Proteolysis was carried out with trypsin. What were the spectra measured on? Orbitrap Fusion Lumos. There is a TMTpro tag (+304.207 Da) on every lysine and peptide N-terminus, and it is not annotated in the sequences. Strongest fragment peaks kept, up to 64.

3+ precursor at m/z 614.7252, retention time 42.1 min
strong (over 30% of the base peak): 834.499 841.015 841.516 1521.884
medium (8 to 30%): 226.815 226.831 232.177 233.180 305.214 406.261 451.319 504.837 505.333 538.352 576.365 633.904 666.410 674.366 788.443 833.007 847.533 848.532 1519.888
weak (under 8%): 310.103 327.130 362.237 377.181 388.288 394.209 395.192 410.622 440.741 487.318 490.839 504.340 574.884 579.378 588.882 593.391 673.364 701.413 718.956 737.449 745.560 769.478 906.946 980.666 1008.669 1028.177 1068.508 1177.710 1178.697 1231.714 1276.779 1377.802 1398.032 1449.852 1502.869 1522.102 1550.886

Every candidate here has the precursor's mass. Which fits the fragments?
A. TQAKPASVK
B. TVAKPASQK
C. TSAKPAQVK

The peptide is TVAKPASQK (B).

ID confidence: 0.99
Ions assigned: whole tag = 305.214, b1 = 406.261, y1 = 451.319, b2-18 = 487.318, b4^2+ = 504.837, b2 = 505.333, b3 = 576.365, y2 = 579.378, b6^2+ = 588.882, y6^2+ = 633.904, y3 = 666.410, y8^2+ = 718.956, y4 = 737.449, y5 = 834.499, a4 = 980.666, b4 = 1008.669